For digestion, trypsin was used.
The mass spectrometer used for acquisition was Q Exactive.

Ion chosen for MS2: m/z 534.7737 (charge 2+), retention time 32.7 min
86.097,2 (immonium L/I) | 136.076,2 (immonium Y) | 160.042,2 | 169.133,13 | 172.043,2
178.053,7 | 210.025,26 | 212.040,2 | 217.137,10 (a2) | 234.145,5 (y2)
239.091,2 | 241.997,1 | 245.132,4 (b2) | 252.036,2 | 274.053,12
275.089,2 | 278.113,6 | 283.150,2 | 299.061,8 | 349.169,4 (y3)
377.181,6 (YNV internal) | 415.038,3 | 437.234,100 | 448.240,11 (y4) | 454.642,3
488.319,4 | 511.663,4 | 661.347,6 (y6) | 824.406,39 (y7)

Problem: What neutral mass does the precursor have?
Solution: 1067.533 Da, calculated as (m/z − 1.00728) × 2.

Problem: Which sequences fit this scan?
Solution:
  LMYNVVDSK: confident

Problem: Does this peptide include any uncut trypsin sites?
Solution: None.

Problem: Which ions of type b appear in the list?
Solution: b2.

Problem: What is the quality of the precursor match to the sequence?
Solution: Theoretical m/z 534.7733; mass error +0.7 ppm.